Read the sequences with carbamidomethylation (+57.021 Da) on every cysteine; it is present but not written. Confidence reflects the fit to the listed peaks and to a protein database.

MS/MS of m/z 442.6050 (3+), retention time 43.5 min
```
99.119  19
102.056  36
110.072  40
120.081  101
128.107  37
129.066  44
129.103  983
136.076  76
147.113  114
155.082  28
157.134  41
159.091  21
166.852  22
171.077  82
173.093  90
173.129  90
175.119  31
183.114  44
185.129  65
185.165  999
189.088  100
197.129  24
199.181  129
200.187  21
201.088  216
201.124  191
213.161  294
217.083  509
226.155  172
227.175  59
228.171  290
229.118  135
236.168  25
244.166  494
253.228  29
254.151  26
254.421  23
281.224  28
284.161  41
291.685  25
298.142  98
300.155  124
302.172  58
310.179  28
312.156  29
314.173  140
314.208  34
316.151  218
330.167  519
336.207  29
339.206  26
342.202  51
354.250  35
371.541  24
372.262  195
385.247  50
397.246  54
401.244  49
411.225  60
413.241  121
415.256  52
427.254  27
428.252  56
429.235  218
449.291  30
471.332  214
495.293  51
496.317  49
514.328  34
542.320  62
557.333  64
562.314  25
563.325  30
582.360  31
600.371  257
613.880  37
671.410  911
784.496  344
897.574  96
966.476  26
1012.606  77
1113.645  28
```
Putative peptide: IVTDLIAEVKPK [0.99]
Modifications: none
Monoisotopic mass: 1324.7966 Da
Explained intensity: 88%
Bond coverage: 10 of 11
Observed mass: 1324.793 Da
Residues whose order the peaks leave open: I1-V2
Ion assignments:
102.06	immonium E
129.10	y1-18
147.11	y1
157.13	int. IA-28
173.09	int. AE-28
173.13	int. VT-28
183.11	int. VT-18
185.13	int. IA
185.17	a2
189.09	int. TD-28
199.18	int. LI-28
201.09	int. AE
201.12	int. VT
213.16	b2
217.08	int. TD
226.16	y2-18
227.18	int. LI
228.17	int. VK
229.12	int. DL
236.17	y4(2+)
244.17	y2
291.69	y5-18(2+)
298.14	int. VTD-18
300.16	int. AEV
312.16	int. TDL-18
314.17	int. IAE
314.21	b3
316.15	int. VTD
330.17	int. TDL
336.21	y6(2+)
342.20	int. DLI
354.25	y3-18
372.26	y3
411.23	b4-18
413.24	int. DLIA
427.25	int. LIAE
428.25	int. AEVK
429.24	b4
449.29	y8(2+)
471.33	y4
514.33	a5
542.32	b5
557.33	y10(2+)
582.36	y5-18
600.37	y5
671.41	y6
784.50	y7
897.57	y8
1012.61	y9
1113.65	y10

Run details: Sampled organism(s): Fusarium graminearum. The sample: extract: stress granule-enriched fraction. Protease: trypsin. Measured on Q Exactive.